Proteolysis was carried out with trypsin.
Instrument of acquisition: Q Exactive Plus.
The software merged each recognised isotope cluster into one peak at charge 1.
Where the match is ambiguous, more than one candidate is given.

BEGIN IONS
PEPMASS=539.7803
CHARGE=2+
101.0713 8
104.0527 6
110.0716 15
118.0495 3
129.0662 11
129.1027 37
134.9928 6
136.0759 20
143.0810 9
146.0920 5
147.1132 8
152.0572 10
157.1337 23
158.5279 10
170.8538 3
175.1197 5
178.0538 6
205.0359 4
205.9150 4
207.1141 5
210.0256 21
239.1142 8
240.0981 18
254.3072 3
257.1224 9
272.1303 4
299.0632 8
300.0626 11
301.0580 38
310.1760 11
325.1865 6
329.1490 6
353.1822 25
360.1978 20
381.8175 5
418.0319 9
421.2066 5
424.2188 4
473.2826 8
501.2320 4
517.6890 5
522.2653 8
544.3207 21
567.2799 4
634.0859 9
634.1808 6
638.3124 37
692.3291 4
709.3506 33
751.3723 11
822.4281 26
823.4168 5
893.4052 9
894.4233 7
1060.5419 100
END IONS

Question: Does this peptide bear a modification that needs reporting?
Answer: No modifications to list.

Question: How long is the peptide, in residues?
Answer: Residue count: 9.

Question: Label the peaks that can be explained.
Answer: 101.0713 -> a1, 129.1027 -> y1-H2O, 136.0759 -> imm(Y), 147.1132 -> y1, 239.1142 -> b2-H2O, 240.0981 -> b2-NH3, 257.1224 -> b2, 310.1760 -> y2, 353.1822 -> b3-NH3, 421.2066 -> y3-NH3, 424.2188 -> b4-NH3, 567.2799 -> y4, 638.3124 -> y5, 692.3291 -> y6-NH3, 709.3506 -> y6, 751.3723 -> b7-H2O, 822.4281 -> y7

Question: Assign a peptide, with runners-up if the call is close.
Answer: QQLAAEQYK
Reliability: 99%

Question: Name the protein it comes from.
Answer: Chromosome partition protein MukB (mukB, Q8XDG0), residues 300 to 308.

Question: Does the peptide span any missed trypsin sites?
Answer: The peptide contains none.